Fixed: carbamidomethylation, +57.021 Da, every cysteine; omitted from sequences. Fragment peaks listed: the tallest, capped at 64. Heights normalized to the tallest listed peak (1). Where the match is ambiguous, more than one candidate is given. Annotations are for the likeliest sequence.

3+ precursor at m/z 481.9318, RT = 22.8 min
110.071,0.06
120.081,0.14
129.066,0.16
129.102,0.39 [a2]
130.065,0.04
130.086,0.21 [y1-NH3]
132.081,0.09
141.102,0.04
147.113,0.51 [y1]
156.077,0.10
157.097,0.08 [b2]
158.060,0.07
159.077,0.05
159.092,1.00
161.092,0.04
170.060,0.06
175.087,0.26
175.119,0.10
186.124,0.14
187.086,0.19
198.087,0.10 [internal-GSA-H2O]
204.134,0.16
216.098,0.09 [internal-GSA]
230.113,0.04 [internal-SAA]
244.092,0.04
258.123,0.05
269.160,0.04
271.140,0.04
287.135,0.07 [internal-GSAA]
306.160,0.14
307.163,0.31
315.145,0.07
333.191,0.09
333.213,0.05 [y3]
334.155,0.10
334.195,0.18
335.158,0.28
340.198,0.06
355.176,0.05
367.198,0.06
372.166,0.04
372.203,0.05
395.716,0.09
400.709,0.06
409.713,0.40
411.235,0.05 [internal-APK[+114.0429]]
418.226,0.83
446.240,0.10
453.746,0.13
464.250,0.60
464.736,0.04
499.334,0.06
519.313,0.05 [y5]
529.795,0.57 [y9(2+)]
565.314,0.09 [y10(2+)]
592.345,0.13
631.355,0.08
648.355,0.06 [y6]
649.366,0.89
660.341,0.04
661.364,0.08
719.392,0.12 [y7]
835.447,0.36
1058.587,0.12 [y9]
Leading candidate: VGSAAPK[+114.0429]AESVSVK
Assignment confidence: secure, 99%
Mods: a diglycine remnant of ubiquitin on K7; Elemental formula: C61H106N18O22; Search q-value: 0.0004; Protein: Elongation factor 3 (A0A0F7SH72); Position in protein: 349-362; Taxon: Phaffia rhodozyma; Observed mass: 1442.774 Da; Stretches of unproven order: V1-G2, S3-A4, P6-K7, S10-V11, S12-V13
Further peaks fit a co-eluting peptide: GAWGKPYGK, 2+, precursor 482.26. Ions: b2 at 129.066, y2 at 204.134, b3 at 315.145, y3 at 367.198, b4 at 372.166, y4 at 464.250, y5 at 592.345, y6 at 649.366, y7 at 835.447

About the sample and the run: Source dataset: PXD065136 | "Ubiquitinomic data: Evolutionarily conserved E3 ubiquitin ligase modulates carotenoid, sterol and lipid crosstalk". The sample is from Phaffia rhodozyma. Conditions of this sample: strain: CBS 6938; material: cells; time: 12 h culture; extract: K-ε-GG ubiquitin remnant peptide enrichment. The proteins had been digested by trypsin. Fragment spectra were generated by HCD and measured on Q Exactive HF-X.